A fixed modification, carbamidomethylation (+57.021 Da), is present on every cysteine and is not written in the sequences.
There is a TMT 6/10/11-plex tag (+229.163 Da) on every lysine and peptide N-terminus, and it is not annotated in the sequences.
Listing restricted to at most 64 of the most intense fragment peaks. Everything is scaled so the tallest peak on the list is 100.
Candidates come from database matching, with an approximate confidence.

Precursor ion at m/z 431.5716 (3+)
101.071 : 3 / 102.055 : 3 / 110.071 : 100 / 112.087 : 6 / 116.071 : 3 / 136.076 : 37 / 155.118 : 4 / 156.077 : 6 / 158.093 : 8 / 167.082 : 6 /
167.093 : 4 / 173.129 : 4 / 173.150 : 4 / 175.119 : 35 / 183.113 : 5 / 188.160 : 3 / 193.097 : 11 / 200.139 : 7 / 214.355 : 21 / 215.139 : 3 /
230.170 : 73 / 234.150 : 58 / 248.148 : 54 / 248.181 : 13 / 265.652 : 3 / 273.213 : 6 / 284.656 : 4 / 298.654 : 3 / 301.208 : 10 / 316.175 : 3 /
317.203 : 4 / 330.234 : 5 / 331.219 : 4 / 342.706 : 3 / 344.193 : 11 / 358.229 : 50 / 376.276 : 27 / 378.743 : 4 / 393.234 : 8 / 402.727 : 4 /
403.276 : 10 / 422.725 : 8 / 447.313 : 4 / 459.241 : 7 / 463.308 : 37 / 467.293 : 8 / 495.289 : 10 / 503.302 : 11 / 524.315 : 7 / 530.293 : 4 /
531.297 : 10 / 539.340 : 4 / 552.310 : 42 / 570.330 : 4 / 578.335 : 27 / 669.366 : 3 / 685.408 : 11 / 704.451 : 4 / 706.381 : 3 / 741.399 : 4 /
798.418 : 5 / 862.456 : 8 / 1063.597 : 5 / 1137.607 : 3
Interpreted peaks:
  376.276 y1
  463.308 y2
  578.335 y3
  741.399 y4
  798.418 y5
  301.208 b1
  358.229 b2
  495.289 b3
  248.148 b3 2+
  552.310 b4
  459.241 y6-H2O 2+
  273.213 a1
  330.234 a2
  467.293 a3
  524.315 a4
  110.071 Imm-H
  136.076 Imm-Y
  230.170 tag ion
Peptide matches:
* AGHGYDSK 99%
Mods: only the fixed ones
Molecular formula: C51[13C]8H91N13[15N]2O17
Calculated monoisotopic mass: 1291.6926 Da
Error: +0.3 ppm
Intensity explained: 59%
Cleavages seen: 7 of 7
Neutral mass: 1291.693 Da
Order not shown by the fragments: none

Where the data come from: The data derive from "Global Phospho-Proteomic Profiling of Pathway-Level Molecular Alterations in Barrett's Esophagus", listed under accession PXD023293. Organism of origin: Homo sapiens. Experimental condition: material: esophageal biopsy; multiplexed: Barrett's esophagus, paired adjacent normal and non-Barrett's control biopsies. The enzyme used for digestion was trypsin. Source instrument: Q Exactive HF-X. Where isotope peaks gave a fragment's charge, it was converted to its singly charged m/z.